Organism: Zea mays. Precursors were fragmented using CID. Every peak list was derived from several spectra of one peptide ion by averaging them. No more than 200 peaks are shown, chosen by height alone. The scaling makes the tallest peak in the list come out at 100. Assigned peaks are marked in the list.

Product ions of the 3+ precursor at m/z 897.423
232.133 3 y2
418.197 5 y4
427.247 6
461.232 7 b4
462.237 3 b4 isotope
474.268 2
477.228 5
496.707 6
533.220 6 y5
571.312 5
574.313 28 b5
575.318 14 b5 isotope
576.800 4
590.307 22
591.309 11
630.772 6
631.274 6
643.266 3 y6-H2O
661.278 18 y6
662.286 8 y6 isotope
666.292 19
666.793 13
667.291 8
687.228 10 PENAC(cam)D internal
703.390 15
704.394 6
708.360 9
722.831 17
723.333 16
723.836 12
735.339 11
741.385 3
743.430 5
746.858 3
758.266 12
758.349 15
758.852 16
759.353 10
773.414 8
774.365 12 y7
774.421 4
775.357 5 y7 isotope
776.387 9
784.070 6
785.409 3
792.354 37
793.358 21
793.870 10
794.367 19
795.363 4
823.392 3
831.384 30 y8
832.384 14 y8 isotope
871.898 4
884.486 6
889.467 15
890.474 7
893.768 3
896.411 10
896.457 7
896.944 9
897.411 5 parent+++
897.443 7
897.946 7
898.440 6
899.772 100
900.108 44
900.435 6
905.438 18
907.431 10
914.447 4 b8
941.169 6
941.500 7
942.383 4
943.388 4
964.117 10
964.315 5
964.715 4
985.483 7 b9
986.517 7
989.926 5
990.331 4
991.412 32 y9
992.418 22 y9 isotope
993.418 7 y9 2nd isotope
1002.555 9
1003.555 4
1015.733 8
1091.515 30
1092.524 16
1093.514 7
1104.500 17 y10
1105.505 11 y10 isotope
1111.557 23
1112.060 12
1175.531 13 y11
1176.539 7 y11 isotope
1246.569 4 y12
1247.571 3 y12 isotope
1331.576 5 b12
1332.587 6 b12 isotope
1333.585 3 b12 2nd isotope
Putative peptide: PVTYLPENAC(cam)DALAAIC(cam)GIQDGEGR
Probability correct: 99%
Modified residues: carbamidomethylation on C10 and carbamidomethylation on C17
Elemental formula: C113H180N32O40S2
Theoretical neutral mass: 2689.2476 Da
Matched intensity: 28%
Bonds covered: 15 of 24